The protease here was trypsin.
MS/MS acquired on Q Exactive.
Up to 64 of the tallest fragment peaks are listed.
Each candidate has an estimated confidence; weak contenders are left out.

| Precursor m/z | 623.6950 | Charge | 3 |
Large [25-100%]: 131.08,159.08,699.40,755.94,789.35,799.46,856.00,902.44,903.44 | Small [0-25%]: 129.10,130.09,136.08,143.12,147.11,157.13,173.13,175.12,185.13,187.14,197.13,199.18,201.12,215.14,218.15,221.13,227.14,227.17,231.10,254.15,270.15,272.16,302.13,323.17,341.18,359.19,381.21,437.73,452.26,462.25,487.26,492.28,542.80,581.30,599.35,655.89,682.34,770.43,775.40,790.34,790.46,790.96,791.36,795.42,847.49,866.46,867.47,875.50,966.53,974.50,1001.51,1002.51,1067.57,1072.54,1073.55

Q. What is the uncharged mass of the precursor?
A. Evaluating 3 × (m/z − 1.00728) gives 1868.063 Da.

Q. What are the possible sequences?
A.
1. SALSLSLITGRPFHITR | very high

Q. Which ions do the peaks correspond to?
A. 799.46: y14^2; 699.40: y12^2; 856.00: y15^2; 755.94: y13^2; 159.08: b2; 131.08: a2; 599.35: y10^2; 175.12: y1; 655.89: y11^2; 201.12: internal LS; 341.18: b4-18; 173.13: internal LS-28; 272.16: b3; 542.80: y9^2; 770.43: y6; 157.13: internal AL-28; 215.14: internal IT; 199.18: internal LI-28; 790.96: y14-17^2; 227.17: internal LI; 185.13: internal AL; 359.19: b4; 1067.57: y9-17; 492.28: y8^2; 847.49: y15-17^2; 966.53: y8-17; 187.14: internal IT-28; 197.13: internal IT-18; 254.15: b3-18; 790.46: y14-18^2

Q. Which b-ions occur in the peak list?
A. b2, b3 and b4.

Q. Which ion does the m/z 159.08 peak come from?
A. m/z 159.08 = b2; the first 2 residues (SA), charge 1+.

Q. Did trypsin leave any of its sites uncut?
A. Zero missed sites.

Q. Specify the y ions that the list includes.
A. y1, y6, y8, y9, y10, y11, y12, y13, y14 and y15.